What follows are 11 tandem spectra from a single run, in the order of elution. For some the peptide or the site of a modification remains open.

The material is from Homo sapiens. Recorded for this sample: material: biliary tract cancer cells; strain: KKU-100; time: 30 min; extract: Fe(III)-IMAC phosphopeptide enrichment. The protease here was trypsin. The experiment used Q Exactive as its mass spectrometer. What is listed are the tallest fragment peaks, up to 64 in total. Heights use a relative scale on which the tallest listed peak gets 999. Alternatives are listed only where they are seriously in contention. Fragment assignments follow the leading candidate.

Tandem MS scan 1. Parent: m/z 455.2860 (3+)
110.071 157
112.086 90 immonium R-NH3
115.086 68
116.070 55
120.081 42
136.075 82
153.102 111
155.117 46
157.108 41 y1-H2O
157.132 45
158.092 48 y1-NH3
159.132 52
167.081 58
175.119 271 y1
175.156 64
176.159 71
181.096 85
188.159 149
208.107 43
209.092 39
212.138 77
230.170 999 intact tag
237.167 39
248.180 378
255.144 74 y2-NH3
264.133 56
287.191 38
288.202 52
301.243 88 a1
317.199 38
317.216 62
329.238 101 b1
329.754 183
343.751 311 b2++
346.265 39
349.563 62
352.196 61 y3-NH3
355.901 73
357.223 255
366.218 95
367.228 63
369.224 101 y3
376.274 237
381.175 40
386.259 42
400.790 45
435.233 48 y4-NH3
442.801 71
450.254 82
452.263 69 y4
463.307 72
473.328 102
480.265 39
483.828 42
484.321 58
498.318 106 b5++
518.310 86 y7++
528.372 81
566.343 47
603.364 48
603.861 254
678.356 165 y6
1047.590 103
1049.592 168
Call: [TMT6plex]-VK[TMT6plex]PET[Dehydrated]PPR
Assignment confidence: 90%
Modified residues: a TMT 6/10/11-plex tag on the N-terminus, a TMT 6/10/11-plex tag on K2 and dehydration on T5
Molecular formula: C57[13C]8H108N14[15N]2O15
Source protein: Serine/arginine repetitive matrix protein 2 (SRRM2, Q9UQ35)
Neutral mass: 1362.836 Da

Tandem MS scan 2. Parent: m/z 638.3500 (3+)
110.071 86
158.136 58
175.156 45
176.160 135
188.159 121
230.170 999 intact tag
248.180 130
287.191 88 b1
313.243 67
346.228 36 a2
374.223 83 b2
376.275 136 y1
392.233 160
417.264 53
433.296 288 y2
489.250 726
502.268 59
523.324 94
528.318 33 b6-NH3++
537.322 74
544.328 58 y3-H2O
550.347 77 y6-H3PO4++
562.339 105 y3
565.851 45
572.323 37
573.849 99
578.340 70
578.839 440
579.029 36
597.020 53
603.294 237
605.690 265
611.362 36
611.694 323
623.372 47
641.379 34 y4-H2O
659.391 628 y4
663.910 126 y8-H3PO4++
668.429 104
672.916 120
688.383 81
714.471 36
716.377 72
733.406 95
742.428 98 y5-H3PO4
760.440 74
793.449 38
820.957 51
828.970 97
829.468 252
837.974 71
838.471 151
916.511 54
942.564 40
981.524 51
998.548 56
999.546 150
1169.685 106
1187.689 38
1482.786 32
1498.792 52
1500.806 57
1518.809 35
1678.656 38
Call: [TMT6plex]-GSNNLK[TMT6plex]T[Phospho]PEGK[TMT6plex] isolated at M+1
Assignment confidence: 75%
Lower-ranked matches: [TMT6plex]-GS[Phospho]N[Deamidated]NLK[TMT6plex]TPEGK[TMT6plex], probability 10%
Source protein: Elongin-A (ELOA, Q14241)
Neutral mass: 1912.028 Da (M+1 peak)

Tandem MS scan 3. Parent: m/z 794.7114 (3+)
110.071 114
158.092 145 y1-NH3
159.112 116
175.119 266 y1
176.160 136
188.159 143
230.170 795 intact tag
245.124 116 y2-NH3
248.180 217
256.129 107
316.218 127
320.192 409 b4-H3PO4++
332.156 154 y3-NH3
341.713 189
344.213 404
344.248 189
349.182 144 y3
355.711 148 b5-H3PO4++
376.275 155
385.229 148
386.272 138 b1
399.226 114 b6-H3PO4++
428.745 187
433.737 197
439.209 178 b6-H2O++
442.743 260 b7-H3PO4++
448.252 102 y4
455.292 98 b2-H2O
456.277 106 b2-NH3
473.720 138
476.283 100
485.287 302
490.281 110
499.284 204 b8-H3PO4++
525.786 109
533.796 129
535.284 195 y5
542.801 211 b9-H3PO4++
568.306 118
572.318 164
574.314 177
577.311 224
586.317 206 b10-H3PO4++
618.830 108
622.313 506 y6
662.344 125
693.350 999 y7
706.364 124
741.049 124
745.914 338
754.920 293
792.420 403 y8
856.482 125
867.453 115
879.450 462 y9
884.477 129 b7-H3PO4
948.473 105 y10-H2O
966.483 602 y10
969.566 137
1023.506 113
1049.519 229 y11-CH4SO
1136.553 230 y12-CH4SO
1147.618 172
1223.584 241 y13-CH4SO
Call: [TMT6plex]-RSPS[Phospho]ASSLSSM[Oxidation]SSVASSVSSR
Assignment confidence: 80%
Lower-ranked matches: [TMT6plex]-RS[Phospho]PSASSLSSM[Oxidation]SSVASSVSSR, probability 15%
Source protein: CAP-Gly domain-containing linker protein 1 (CLIP1, P30622)
Neutral mass: 2381.112 Da

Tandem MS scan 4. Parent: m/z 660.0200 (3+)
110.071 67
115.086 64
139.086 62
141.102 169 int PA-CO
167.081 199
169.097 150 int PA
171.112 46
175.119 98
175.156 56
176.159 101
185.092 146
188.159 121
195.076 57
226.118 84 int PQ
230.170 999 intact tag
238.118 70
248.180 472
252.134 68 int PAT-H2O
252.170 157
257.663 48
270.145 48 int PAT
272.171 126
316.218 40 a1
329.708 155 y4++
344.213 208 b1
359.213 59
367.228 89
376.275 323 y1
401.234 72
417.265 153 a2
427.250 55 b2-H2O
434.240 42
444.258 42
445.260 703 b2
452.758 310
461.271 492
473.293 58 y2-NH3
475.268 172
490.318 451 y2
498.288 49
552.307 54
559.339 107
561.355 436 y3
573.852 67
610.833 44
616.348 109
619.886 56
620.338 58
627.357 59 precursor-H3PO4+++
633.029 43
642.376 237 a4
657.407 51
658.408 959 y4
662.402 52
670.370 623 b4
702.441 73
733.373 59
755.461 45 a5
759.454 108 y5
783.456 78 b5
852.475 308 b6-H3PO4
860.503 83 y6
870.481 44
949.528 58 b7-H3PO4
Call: [TMT6plex]-NTPQLS[Phospho]PATTPANK[TMT6plex]
Assignment confidence: 99%
Modified residues: a TMT 6/10/11-plex tag on the N-terminus, phosphorylation on S6 and a TMT 6/10/11-plex tag on K14
Molecular formula: C77[13C]8H143N20[15N]2O29P
Source protein: GTPase-activating protein and VPS9 domain-containing protein 1 (GAPVD1, Q14C86)
Neutral mass: 1977.038 Da
Specificity: one end was not made by the enzyme

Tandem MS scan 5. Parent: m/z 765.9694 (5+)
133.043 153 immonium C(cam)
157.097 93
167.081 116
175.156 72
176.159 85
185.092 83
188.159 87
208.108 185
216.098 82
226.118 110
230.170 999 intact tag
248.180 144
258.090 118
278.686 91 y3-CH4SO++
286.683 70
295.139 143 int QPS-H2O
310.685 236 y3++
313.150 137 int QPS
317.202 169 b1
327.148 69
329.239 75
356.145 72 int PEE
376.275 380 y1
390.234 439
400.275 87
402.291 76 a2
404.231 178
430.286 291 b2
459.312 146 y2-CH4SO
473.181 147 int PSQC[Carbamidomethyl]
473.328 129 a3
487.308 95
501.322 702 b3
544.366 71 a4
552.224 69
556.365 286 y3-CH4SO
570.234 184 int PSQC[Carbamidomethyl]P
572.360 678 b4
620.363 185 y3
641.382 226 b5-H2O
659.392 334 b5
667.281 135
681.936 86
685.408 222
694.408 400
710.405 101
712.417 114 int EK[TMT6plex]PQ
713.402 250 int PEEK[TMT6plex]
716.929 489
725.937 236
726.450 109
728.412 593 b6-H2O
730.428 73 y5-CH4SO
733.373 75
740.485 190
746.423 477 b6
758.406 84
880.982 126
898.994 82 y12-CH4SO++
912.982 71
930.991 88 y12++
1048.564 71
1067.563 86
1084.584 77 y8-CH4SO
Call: [TMT6plex]-SLAASSPPPC[Carbamidomethyl]S[Phospho]QPSQC[Carbamidomethyl]PEEK[TMT6plex]PQESSPM[Oxidation]K[TMT6plex] isolated at M+1
Assignment confidence: 30%
Lower-ranked matches: [TMT6plex]-SLAASSPPPC[Carbamidomethyl]SQPS[Phospho]QC[Carbamidomethyl]PEEK[TMT6plex]PQESSPM[Oxidation]K[TMT6plex] isolated at M+1, probability 25%; [TMT6plex]-SLAASSPPPC[Carbamidomethyl]SQPSQC[Carbamidomethyl]PEEK[TMT6plex]PQESS[Phospho]PM[Oxidation]K[TMT6plex] isolated at M+1, probability 20%; [TMT6plex]-SLAASSPPPC[Carbamidomethyl]SQPSQC[Carbamidomethyl]PEEK[TMT6plex]PQES[Phospho]SPM[Oxidation]K[TMT6plex] isolated at M+1, probability 5%; another sequence or form, probability 20%
Source protein: tRNA-splicing endonuclease subunit Sen54 (TSEN54, Q7Z6J9)
Neutral mass: 3824.811 Da (M+1 peak)

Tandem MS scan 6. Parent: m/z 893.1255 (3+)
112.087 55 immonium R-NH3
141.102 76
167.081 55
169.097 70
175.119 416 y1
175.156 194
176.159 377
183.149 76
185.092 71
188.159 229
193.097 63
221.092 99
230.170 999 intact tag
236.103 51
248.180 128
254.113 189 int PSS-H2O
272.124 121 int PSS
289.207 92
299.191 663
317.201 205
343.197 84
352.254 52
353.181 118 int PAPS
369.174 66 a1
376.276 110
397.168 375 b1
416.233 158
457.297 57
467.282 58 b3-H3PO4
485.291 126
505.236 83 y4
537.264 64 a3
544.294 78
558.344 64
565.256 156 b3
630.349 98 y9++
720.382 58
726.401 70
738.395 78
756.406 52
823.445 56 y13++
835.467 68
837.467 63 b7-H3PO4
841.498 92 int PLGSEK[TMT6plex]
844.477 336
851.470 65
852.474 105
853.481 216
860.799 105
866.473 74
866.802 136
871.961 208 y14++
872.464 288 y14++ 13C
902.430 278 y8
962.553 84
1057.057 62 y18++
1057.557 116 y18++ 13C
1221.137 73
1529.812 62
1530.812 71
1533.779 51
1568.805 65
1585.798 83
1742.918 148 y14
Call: [TMT6plex]-S[Phospho]PAPSSVPLGSEK[TMT6plex]PSNVSQDR
Assignment confidence: 85%
Lower-ranked matches: another sequence or form, probability 15%
Modified residues: a TMT 6/10/11-plex tag on the N-terminus, phosphorylation on S1 and a TMT 6/10/11-plex tag on K13
Molecular formula: C105[13C]8H188N29[15N]2O41P
Source protein: Ankyrin repeat domain-containing protein 17 (ANKRD17, O75179)
Neutral mass: 2676.355 Da
Specificity: one end was not made by the enzyme

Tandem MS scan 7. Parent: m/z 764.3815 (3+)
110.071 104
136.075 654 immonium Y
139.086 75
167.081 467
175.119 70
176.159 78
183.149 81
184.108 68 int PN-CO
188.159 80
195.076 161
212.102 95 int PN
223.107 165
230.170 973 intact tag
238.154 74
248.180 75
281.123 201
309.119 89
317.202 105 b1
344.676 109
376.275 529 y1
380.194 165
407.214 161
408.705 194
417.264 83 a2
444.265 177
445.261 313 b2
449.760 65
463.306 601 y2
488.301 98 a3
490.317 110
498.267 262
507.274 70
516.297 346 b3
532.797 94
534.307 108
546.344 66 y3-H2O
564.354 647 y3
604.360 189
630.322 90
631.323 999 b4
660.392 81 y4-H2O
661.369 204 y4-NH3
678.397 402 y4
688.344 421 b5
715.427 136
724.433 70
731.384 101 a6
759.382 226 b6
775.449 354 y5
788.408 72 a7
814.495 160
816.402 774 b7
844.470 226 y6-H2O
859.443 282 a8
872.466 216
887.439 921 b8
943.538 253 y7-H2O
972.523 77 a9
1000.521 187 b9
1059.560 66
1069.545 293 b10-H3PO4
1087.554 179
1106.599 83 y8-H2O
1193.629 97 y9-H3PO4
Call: [TMT6plex]-SQAN[Deamidated]GAGALS[Phospho]YVSPNTSK[TMT6plex]
Assignment confidence: 90%
Modified residues: a TMT 6/10/11-plex tag on the N-terminus, deamidation on N4, phosphorylation on S10 and a TMT 6/10/11-plex tag on K18
Molecular formula: C89[13C]8H158N23[15N]2O36P
Source protein: Poly(A)-specific ribonuclease PARN (PARN, O95453)
Neutral mass: 2290.123 Da

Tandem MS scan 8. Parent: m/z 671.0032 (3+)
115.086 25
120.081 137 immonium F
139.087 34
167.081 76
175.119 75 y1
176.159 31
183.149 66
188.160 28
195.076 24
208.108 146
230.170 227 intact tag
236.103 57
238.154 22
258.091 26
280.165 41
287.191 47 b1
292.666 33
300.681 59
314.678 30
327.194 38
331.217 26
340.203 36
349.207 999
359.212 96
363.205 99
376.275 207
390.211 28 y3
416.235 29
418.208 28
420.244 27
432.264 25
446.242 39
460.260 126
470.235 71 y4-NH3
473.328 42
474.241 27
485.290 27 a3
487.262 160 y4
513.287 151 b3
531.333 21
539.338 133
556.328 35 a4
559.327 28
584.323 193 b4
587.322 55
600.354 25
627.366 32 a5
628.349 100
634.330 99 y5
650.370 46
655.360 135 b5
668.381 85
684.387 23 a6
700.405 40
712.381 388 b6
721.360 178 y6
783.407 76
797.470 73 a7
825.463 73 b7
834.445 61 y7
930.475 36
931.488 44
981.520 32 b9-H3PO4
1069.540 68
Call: [TMT6plex]-GPEAAGLSS[Phospho]PLSFPSQR isolated at M+1
Assignment confidence: 75%
Lower-ranked matches: [TMT6plex]-GPEAAGLS[Phospho]SPLSFPSQR isolated at M+1, probability 20%
Source protein: Histone-lysine N-methyltransferase, H3 lysine-79 specific (DOT1L, Q8TEK3)
Neutral mass: 2009.988 Da (M+1 peak)

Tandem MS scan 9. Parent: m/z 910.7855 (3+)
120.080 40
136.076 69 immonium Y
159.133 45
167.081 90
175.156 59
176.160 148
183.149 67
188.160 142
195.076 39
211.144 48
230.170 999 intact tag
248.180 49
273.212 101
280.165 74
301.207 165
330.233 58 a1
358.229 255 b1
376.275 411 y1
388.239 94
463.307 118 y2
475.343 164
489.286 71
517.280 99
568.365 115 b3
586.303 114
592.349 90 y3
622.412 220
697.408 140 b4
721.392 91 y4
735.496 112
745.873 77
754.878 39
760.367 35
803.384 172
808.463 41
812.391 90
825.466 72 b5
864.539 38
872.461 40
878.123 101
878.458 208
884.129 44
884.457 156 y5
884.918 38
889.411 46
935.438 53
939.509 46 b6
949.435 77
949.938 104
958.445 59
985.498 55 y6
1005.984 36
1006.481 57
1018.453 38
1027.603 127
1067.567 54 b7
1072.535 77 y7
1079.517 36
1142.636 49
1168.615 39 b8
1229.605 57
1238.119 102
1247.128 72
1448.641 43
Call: [TMT6plex]-QPLEQNQTIS[Phospho]PLSTYEESK[TMT6plex]
Assignment confidence: 95%
Modified residues: a TMT 6/10/11-plex tag on the N-terminus, phosphorylation on S10 and a TMT 6/10/11-plex tag on K19
Molecular formula: C110[13C]8H191N26[15N]2O43P
Source protein: Zinc finger protein 148 (ZNF148, Q9UQR1)
Neutral mass: 2729.335 Da
Probably co-isolated: [TMT6plex]-ASES[Phospho]SSEEK[TMT6plex]DDYEIFVK[TMT6plex]/3 at m/z 910.78, with b2 = 388.239 | y2 = 475.343 | b3 = 517.280 | y3 = 622.412 | y4 = 735.496 | y5 = 864.539 | y6 = 1027.603 | y7 = 1142.636

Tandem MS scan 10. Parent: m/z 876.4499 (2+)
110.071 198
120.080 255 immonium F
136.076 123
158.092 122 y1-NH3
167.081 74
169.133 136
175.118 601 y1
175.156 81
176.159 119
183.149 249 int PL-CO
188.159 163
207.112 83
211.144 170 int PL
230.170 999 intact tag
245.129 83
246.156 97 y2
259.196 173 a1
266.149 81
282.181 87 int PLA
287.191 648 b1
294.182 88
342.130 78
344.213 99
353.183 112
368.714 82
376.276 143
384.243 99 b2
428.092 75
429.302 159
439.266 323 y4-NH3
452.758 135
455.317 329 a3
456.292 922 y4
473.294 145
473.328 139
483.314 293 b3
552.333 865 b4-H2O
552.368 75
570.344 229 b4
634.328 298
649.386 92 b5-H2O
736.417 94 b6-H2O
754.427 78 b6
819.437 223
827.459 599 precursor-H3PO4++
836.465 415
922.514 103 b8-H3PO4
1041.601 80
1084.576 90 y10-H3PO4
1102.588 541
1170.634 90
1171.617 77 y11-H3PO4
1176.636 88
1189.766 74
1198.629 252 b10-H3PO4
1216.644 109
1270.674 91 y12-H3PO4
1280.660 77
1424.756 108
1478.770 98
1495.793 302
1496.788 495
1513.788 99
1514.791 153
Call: [TMT6plex]-GPVSPSVS[Phospho]FQ[Deamidated]PLAR
Assignment confidence: 90%
Modified residues: a TMT 6/10/11-plex tag on the N-terminus, phosphorylation on S8 and deamidation on Q10
Molecular formula: C73[13C]4H124N18[15N]O25P
Source protein: Mitochondrial antiviral-signaling protein (MAVS, Q7Z434)
Neutral mass: 1750.885 Da

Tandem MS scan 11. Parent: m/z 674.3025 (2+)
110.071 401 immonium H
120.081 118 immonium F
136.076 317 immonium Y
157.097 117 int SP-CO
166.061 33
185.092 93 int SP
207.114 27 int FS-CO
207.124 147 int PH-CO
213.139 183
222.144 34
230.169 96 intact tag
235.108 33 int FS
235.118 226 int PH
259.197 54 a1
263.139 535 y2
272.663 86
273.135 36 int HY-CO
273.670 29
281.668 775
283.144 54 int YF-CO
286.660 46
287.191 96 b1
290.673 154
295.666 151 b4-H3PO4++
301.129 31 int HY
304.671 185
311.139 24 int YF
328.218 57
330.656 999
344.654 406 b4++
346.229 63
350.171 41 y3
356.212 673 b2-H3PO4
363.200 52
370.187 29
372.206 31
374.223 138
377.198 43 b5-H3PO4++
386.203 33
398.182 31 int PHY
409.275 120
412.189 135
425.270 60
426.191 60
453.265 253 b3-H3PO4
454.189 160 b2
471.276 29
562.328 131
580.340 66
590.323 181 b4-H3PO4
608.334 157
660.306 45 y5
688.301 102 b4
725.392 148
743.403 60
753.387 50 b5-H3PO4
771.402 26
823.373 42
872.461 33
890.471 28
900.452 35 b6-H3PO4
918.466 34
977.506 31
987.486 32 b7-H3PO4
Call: [TMT6plex]-GS[Phospho]PHYFSPF
Assignment confidence: 95%
Modified residues: a TMT 6/10/11-plex tag on the N-terminus and phosphorylation on S2
Molecular formula: C59[13C]4H84N12[15N]O18P
Source protein: Serine/arginine-rich splicing factor 9 (SRSF9, Q13242)
Neutral mass: 1346.590 Da
Specificity: one end was not made by the enzyme